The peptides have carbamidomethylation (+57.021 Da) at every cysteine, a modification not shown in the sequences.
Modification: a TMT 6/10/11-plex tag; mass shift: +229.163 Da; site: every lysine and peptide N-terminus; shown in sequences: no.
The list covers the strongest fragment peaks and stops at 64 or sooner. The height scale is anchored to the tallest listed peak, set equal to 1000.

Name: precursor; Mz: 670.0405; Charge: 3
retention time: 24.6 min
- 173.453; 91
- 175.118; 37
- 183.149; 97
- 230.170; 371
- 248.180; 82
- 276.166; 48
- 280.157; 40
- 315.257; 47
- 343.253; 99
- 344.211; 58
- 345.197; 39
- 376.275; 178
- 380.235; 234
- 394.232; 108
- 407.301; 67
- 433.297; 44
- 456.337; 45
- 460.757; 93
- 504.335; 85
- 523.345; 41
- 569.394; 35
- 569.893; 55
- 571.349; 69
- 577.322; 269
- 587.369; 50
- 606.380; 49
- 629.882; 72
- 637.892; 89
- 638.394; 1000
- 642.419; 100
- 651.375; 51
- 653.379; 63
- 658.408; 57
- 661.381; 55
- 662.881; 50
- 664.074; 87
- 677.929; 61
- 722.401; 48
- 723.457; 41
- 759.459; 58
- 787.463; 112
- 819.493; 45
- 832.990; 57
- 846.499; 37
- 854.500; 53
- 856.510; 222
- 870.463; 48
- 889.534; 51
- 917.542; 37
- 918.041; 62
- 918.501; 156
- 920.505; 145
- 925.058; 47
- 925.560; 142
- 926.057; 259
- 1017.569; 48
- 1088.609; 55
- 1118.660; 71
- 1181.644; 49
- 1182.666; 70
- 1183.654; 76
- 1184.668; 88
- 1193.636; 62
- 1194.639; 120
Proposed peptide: ISM(+15.99)PIMVAPTAM(+15.99)QK, high, 99%
Formula: C82[13C]8H156N18[15N]2O24S3
Calculated monoisotopic mass: 2007.0973 Da
Share of listed intensity explained: 35%
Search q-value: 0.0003
Order not shown by the fragments: S2-M3, P4-I5, P9-T10
Fragment annotation: {"230.170": "whole tag", "315.257": "a1", "343.253": "b1", "376.275": "y1", "460.757": "y6++", "504.335": "y2", "577.322": "b3", "587.369": "y3-CH4SO", "651.375": "y3", "658.408": "y4-CH4SO", "722.401": "y4", "723.457": "b5-CH4SO", "759.459": "a5", "787.463": "b5", "854.500": "b6-CH4SO", "856.510": "y6-CH4SO", "918.501": "b6", "920.505": "y6", "1017.569": "b7", "1088.609": "b8"}

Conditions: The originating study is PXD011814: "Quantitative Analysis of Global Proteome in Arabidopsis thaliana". In terms of species, the sample is from Arabidopsis thaliana. Quantitative proteomics of Arabidopsis thaliana seedlings comparing the gr1 mutant with wild type. Samples were TMT 6-plex labelled, pooled and fractionated by high pH reverse-phase HPLC, so each run is one fraction of the mixed sample. The sample: material: seedling. enzyme=trypsin. The fragmentation method was HCD, and the measurements were made on Q Exactive.